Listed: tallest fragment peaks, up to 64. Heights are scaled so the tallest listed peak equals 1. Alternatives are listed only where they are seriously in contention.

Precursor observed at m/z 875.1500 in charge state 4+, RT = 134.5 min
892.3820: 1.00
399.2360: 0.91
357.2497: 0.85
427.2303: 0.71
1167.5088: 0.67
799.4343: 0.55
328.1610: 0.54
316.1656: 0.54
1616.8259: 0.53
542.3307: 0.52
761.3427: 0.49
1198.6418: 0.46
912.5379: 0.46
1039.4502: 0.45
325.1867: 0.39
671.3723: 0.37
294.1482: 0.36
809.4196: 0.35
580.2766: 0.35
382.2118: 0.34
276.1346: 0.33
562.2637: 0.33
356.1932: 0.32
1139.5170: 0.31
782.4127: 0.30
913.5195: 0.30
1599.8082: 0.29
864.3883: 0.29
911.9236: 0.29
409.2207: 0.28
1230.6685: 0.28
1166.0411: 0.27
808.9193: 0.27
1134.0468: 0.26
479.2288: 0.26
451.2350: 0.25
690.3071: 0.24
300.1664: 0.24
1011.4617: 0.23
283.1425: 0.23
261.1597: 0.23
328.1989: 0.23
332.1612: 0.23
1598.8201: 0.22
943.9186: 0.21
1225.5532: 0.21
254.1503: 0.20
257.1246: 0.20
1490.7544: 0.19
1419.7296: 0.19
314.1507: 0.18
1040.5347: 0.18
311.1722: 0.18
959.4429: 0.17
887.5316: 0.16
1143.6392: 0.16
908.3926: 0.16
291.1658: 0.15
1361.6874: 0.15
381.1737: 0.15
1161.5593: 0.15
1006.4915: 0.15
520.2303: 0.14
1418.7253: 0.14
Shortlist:
1) FRC[Carbamidomethyl]PEAMFQPSFLGM[Oxidation]ESAGIHETSYNSIM[Oxidation]K, probability 90%
Monoisotopic mass: 3496.5560 Da | Precursor error: +4.3 ppm | Share of listed intensity explained: 28% | Bond coverage: 9 of 29 | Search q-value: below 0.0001 | From protein: Actin-1 (act-1, P0DM41) | Residues: 256-285 | Organism: Caenorhabditis elegans | Observed mass: 3496.571 Da
Fragment annotation: y2+ at 294.1482, internal PSF-H2O at 314.1507, internal PSF at 332.1612, b6++ at 381.1737, b8++ at 520.2303, b5+ at 690.3071, b6+ at 761.3427, b7+ at 892.3820, y17-CH4SO++ at 911.9236, y17++ at 943.9186, y8+ at 959.4429, a8+ at 1011.4617, b8+ at 1039.4502, a9+ at 1139.5170, y10-CH4SO+ at 1161.5593, y21++ at 1166.0411, b9+ at 1167.5088, y10+ at 1225.5532
Looks chimeric with: FIMESGAQGVEVIVSGK/2 at m/z 875.95, with b2+ at 261.1597, y3+ at 291.1658, b8+ at 864.3883, y12+ at 1143.6392, y13+ at 1230.6685, b13+ at 1361.6874, y15+ at 1490.7544

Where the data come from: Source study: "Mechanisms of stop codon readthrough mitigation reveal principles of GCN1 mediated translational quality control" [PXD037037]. The study's record names Caenorhabditis elegans and Homo sapiens. The peptides result from digestion with trypsin. Instrument: Q Exactive HF (fragmentation by HCD).